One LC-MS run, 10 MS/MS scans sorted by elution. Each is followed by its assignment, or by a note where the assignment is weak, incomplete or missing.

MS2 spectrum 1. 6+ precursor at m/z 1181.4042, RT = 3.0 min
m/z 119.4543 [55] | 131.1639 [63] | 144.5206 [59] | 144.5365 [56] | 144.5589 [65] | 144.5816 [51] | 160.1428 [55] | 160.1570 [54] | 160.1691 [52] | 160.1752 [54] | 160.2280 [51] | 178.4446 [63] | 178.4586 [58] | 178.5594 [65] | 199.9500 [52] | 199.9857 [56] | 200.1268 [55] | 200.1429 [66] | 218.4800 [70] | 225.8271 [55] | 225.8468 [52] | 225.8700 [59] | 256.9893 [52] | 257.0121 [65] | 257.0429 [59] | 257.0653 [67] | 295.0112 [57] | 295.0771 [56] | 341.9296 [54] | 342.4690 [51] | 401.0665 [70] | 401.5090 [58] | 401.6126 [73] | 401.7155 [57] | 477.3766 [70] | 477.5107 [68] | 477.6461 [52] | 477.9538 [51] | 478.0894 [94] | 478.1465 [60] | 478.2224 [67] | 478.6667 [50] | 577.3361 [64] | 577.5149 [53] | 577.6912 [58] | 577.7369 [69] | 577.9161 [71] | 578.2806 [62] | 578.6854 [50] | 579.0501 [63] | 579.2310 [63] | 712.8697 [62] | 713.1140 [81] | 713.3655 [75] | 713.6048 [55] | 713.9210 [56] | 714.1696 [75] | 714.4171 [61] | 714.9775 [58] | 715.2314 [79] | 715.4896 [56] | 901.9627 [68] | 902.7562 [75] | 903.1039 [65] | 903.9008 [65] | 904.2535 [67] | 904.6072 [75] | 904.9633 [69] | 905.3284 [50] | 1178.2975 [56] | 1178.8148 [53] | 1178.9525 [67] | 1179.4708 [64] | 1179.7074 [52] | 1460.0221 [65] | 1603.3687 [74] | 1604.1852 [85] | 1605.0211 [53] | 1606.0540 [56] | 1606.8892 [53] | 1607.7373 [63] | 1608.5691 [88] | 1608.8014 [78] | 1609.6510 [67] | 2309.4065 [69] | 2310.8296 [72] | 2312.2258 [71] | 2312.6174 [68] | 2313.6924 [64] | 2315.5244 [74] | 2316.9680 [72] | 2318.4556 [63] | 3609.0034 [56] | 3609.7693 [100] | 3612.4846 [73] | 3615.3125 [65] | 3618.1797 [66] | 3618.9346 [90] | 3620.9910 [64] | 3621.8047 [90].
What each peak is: no ion series assigned
Plausible peptides: no peptide assigned
Observed mass: 7082.382 Da

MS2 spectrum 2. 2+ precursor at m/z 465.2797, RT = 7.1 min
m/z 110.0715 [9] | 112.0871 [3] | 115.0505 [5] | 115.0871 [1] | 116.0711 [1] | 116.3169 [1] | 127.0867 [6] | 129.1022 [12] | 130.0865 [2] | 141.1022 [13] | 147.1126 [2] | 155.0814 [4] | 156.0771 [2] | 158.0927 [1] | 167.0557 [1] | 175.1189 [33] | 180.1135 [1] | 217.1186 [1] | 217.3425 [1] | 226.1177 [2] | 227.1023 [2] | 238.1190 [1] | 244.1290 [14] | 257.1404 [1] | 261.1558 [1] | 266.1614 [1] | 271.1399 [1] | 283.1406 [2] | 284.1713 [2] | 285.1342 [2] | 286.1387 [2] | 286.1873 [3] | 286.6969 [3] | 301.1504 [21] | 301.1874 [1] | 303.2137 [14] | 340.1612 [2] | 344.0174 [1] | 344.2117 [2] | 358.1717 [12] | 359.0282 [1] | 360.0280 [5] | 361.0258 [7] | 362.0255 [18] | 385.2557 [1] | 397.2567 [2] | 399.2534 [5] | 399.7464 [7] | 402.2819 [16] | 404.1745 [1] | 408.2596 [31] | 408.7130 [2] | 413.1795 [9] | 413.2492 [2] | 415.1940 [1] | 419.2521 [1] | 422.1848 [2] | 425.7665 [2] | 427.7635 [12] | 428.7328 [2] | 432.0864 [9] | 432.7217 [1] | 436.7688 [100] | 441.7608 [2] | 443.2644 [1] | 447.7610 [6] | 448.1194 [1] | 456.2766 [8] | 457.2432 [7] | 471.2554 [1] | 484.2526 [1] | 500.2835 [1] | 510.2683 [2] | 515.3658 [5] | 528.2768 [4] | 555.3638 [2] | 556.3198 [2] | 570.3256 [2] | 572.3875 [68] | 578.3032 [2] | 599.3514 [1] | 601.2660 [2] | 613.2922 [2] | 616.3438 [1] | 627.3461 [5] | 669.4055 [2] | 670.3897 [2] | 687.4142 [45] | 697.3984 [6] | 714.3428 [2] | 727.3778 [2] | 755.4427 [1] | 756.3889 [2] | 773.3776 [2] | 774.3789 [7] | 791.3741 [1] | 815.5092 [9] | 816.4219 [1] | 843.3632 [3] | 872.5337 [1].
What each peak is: {"immonium R-NH3": 112.0871, "y1-NH3": 158.0927, "y1": 175.1189, "y2-NH3": 286.1873, "y2": 303.2137, "y3-NH3": 385.2557, "y3": 402.2819, "int EER": 415.1940, "precursor-H2O++": 456.2766, "a4": 500.2835, "b4-H2O": 510.2683, "b4": 528.2768, "a5": 599.3514, "b5": 627.3461, "b6": 755.4427}
Plausible peptides:
* LEERVKR: 50%
Observed mass: 928.545 Da

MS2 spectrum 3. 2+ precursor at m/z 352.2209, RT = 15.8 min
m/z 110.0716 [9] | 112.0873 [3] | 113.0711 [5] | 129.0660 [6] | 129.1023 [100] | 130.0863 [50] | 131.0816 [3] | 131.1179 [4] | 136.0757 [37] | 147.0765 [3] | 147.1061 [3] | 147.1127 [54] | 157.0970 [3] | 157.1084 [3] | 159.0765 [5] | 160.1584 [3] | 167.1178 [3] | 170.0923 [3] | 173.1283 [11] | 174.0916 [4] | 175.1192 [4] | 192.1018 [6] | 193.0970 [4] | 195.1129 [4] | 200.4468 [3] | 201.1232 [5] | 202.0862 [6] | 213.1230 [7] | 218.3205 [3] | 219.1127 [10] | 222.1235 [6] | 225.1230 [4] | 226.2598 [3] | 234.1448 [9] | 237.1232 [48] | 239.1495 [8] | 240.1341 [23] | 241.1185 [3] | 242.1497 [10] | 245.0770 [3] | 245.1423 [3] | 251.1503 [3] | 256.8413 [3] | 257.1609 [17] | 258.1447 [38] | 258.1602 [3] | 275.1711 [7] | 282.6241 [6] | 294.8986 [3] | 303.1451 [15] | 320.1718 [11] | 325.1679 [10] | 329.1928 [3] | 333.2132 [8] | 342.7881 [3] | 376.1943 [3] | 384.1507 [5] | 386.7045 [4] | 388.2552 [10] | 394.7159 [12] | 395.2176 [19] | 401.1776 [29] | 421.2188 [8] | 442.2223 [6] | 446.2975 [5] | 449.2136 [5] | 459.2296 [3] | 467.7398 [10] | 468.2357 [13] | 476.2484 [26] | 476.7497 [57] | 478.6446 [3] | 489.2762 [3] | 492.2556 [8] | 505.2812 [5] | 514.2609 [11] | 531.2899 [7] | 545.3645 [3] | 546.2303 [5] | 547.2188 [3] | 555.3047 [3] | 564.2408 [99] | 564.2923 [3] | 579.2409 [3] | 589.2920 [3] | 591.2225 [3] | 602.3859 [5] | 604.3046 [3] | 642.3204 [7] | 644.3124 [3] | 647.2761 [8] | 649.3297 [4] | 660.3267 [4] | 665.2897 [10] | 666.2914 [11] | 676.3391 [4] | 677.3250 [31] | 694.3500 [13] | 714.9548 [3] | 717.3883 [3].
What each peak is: {"y1-H2O": 129.1023, "y1-NH3": 130.0863, "a2": 131.0816, "y1": 147.1127, "b2": 159.0765, "y2": 234.1448, "b3-H2O": 240.1341, "b3": 258.1447, "y3": 333.2132, "y4": 446.2975, "y5": 545.3645, "y6": 602.3859}
Plausible peptides:
* TGVIVSK: 90%
Bond coverage: 6 of 6 | Species: Phaffia rhodozyma | Observed mass: 702.427 Da | Order not shown by the fragments: none

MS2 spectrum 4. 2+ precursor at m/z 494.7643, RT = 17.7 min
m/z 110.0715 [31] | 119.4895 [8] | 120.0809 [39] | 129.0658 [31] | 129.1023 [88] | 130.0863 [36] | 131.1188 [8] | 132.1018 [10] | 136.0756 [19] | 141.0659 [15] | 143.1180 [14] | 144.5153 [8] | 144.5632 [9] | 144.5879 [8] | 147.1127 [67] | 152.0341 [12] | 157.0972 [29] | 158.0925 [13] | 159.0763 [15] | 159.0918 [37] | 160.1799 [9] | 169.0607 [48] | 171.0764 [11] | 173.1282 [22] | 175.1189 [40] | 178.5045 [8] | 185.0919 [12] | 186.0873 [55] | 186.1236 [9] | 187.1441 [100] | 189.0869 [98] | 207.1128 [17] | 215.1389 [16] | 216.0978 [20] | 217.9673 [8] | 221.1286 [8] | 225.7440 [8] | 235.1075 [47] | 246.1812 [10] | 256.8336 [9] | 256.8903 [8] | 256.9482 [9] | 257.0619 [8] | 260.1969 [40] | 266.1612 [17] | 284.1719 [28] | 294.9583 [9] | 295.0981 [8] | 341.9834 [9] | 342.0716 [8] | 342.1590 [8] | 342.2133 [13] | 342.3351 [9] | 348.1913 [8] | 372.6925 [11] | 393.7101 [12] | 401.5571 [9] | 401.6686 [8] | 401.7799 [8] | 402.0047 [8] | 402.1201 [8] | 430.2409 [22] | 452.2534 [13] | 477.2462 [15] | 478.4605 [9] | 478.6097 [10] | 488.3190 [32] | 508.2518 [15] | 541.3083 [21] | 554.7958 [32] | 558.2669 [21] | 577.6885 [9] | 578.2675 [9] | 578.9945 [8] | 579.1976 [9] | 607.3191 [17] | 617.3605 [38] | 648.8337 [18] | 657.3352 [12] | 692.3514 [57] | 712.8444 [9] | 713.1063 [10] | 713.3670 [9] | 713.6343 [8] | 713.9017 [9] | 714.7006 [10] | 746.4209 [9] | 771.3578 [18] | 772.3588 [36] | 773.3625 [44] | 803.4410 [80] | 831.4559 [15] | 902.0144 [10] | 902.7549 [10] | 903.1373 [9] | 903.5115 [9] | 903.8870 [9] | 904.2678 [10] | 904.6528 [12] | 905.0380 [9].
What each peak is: {"y1-H2O": 129.1023, "y1-NH3": 130.0863, "y1": 147.1127, "a2": 158.0925, "immonium W": 159.0918, "b2-NH3": 169.0607, "b2": 186.0873, "y2": 246.1812, "y5-NH3++": 393.7101, "y3": 488.3190, "int WEK(gg)": 558.2669, "y4": 617.3605, "int WEK(gg)V": 657.3352, "y5": 803.4410}
Plausible peptides:
* GQWEK(gg)VK: 90%
Bond coverage: 5 of 6 | Species: Phaffia rhodozyma | Observed mass: 987.514 Da | Order not shown by the fragments: G1-Q2

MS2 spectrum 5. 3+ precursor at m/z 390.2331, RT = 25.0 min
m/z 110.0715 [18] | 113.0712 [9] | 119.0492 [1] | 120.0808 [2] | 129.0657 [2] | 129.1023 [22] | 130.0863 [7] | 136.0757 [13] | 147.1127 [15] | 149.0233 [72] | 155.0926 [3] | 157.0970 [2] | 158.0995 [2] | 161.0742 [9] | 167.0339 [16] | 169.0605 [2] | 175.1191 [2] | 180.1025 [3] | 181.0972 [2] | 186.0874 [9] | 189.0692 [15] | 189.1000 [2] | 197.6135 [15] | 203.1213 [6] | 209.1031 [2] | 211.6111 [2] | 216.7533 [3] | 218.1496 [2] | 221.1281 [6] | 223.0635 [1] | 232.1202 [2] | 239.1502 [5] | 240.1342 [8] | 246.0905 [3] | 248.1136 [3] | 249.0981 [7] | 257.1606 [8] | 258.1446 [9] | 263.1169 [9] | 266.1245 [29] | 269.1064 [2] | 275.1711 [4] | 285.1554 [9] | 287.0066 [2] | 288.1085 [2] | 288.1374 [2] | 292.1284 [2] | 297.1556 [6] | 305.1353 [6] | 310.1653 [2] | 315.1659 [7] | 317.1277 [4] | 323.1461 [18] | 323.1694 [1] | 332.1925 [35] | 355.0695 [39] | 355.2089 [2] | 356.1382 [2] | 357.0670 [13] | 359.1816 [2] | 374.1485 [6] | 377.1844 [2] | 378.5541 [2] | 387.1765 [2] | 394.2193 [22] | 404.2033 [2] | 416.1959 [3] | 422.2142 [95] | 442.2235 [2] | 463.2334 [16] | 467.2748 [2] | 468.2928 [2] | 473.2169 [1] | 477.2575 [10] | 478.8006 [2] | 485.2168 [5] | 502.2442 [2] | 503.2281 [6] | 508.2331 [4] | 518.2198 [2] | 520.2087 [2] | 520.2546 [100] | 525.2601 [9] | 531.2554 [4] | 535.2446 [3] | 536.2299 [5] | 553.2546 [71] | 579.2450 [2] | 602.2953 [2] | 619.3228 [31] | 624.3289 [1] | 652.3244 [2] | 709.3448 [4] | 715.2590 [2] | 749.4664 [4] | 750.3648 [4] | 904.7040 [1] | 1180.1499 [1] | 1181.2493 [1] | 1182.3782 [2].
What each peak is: {"immonium H": 110.0715, "y1-H2O": 129.1023, "y1-NH3": 130.0863, "immonium Y": 136.0757, "y1": 147.1127, "y2": 218.1496, "b2": 292.1284, "y3": 355.2089, "y4": 468.2928, "y7": 749.4664}
Plausible peptides:
* YQKPALLHAK: 70%
Observed mass: 1167.677 Da

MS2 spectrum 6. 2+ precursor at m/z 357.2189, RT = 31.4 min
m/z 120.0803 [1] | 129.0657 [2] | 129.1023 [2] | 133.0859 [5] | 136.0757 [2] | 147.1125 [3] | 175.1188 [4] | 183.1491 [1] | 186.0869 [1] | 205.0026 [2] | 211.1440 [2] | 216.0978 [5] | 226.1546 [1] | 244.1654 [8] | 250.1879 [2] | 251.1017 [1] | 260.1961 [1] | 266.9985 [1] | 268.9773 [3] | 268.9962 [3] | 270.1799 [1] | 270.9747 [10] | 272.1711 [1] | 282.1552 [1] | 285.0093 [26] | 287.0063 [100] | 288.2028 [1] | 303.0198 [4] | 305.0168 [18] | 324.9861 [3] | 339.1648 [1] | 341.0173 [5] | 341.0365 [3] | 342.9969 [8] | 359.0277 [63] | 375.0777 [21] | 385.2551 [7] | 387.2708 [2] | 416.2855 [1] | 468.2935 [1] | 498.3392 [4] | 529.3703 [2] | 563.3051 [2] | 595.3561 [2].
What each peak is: {"y1": 175.1188, "b3": 216.0978, "y2": 288.2028, "y3": 385.2551, "y4": 498.3392}
Plausible peptides:
* SAGLPIR: 50%
Observed mass: 712.423 Da

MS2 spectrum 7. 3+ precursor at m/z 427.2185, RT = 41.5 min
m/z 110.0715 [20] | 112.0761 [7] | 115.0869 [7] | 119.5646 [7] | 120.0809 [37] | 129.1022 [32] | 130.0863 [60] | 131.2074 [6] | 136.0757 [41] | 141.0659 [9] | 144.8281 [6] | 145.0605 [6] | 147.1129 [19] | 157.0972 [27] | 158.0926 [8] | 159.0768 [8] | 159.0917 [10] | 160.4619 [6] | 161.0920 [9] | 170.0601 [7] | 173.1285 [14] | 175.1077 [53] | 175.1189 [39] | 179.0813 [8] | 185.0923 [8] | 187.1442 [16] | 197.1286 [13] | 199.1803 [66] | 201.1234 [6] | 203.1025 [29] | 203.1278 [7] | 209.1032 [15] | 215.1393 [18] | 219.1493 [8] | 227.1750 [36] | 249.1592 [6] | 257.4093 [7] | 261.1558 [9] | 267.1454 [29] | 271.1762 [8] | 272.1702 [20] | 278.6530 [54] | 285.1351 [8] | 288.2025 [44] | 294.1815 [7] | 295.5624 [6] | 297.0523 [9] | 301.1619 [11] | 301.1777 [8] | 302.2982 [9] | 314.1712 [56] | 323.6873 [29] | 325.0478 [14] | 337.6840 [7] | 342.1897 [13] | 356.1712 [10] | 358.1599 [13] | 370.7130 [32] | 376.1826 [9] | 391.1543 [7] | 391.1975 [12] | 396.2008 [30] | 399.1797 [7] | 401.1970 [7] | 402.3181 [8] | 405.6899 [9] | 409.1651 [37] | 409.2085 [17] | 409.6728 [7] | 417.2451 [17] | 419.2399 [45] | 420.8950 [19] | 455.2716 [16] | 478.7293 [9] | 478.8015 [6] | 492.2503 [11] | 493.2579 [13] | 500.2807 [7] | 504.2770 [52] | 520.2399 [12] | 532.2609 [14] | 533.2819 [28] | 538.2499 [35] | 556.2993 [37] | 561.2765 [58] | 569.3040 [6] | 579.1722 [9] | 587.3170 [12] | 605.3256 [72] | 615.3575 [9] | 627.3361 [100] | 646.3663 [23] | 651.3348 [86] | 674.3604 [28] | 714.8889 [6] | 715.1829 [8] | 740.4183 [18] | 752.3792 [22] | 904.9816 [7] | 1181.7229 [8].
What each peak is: no ion series assigned
Plausible peptides: none found
Observed mass: 1278.634 Da

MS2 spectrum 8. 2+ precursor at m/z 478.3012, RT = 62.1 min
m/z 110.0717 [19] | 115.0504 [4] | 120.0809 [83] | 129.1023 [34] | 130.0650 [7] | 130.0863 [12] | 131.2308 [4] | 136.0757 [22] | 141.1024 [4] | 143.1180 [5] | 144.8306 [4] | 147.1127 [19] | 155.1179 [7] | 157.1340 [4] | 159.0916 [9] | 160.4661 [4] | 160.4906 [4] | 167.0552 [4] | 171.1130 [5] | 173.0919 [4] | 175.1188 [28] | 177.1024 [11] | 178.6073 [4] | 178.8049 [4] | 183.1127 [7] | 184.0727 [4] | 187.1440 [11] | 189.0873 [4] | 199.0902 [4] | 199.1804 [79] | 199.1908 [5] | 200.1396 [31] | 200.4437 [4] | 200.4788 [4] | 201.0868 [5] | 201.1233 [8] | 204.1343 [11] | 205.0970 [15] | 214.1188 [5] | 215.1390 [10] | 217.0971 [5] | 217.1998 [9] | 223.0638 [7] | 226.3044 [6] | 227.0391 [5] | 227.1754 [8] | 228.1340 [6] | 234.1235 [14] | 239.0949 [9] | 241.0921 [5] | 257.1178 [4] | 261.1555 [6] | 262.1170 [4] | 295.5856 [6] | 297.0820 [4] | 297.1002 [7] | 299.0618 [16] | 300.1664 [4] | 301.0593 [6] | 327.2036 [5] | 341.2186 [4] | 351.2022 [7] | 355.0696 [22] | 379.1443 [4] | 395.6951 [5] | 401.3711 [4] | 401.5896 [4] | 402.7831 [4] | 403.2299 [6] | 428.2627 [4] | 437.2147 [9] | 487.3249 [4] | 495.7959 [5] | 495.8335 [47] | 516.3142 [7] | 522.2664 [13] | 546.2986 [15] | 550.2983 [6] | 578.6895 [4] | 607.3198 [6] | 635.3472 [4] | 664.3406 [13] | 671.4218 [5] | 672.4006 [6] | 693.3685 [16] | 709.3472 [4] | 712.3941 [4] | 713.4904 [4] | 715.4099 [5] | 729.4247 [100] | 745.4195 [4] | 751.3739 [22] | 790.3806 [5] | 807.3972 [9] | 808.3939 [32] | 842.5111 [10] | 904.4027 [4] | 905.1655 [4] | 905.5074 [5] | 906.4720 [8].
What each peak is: {"y1": 175.1188, "a2": 199.1804, "int GGV": 214.1188, "b2": 227.1754, "int IGG": 228.1340, "int IGGV": 327.2036, "b4": 341.2186, "y3": 403.2299, "y4": 516.3142, "y6": 672.4006, "y7-NH3": 712.3941, "y7": 729.4247, "y8": 842.5111}
Plausible peptides:
* LIGGVLVER: 95%
Bond coverage: 7 of 8 | Species: Phaffia rhodozyma | Observed mass: 954.588 Da | Order not shown by the fragments: V7-E8

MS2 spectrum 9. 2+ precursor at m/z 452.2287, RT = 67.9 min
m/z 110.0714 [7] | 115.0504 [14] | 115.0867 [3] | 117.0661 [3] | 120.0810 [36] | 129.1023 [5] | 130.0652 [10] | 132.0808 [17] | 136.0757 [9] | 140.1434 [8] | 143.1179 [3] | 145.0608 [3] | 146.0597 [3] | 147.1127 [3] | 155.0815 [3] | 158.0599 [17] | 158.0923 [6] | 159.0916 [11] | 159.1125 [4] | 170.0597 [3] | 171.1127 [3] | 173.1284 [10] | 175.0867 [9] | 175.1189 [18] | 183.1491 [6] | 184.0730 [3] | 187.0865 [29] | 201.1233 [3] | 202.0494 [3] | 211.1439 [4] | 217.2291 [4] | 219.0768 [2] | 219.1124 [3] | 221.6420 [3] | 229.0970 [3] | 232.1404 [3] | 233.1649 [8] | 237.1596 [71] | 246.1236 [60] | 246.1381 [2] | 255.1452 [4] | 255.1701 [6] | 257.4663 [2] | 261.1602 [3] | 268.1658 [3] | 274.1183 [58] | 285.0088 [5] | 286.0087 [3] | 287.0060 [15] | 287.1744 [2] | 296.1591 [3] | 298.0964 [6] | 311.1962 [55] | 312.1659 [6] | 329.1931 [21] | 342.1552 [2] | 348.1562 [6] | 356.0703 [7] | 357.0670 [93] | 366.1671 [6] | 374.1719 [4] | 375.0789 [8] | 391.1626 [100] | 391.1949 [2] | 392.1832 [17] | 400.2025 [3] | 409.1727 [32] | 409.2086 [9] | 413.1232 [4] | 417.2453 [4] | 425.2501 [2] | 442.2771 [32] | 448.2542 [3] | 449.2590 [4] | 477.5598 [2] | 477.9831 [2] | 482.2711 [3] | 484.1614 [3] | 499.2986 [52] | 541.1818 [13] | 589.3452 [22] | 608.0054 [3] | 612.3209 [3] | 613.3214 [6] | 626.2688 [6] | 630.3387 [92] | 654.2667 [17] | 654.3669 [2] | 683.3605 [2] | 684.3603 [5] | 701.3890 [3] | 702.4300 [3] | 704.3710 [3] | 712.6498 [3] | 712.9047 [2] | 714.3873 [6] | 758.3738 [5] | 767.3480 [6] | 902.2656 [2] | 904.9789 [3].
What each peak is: {"y1-NH3": 158.0923, "immonium W": 159.0916, "y1": 175.1189, "y4++": 221.6420, "y2": 232.1404, "a2": 246.1236, "int GPL": 268.1658, "b2": 274.1183, "y7-NH3++": 400.2025, "y4-NH3": 425.2501, "y4": 442.2771, "y5-NH3": 482.2711, "y5": 499.2986, "y6": 630.3387}
Plausible peptides:
* SWMGPLGR: 80%
Observed mass: 902.443 Da

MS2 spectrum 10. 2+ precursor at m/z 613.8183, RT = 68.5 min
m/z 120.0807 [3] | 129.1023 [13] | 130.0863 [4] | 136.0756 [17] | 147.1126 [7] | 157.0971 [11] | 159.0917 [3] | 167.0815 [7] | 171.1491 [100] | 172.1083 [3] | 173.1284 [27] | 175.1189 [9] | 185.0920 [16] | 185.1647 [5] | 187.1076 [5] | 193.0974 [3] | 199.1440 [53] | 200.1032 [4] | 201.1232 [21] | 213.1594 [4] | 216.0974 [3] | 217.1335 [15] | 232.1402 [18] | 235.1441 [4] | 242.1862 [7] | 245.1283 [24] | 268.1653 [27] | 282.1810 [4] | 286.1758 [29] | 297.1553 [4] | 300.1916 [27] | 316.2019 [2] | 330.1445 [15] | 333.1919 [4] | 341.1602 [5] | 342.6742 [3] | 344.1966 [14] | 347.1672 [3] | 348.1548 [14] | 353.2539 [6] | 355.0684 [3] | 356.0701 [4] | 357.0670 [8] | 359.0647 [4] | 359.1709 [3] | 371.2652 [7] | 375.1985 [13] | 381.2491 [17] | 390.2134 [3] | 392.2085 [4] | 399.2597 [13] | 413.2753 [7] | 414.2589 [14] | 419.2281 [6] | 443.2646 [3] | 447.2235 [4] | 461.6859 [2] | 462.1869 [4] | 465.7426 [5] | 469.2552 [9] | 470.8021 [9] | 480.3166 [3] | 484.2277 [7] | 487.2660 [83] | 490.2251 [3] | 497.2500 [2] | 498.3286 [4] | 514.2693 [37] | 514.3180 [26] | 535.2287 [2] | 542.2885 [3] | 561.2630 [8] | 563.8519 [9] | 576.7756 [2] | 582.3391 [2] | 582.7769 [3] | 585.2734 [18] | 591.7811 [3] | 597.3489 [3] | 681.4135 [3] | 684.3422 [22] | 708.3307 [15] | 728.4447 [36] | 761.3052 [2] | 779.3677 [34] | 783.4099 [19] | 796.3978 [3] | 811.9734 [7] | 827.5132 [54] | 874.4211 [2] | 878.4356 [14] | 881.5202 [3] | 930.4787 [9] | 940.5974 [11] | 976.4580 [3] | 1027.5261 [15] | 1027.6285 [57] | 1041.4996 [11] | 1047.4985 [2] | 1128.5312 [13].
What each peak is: no ion series assigned
Plausible peptides: none found
Observed mass: 1225.622 Da
Seems to contain ions of: VVSIVIKPGWK, charge 2, m/z 613.39; its peaks: y1 147.1126, b2 199.1440, b3 286.1758, y2 333.1919, y3 390.2134, b4 399.2597, y4 487.2660, b5 498.3286, y6 728.4447, y7 827.5132, y8 940.5974, y9 1027.6285

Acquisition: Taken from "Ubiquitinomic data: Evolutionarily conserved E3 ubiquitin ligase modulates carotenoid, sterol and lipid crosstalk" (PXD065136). Species sampled: Phaffia rhodozyma. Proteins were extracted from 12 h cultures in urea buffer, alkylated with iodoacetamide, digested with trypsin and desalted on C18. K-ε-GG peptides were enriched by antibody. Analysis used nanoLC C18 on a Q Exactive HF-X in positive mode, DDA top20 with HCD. Conditions of this sample: strain: CBS 6938; genotype: wild type; material: cells; time: 12 h culture; extract: K-ε-GG ubiquitin remnant peptide enrichment. Proteolysis was carried out with trypsin. Instrument and fragmentation method: Q Exactive HF-X, HCD.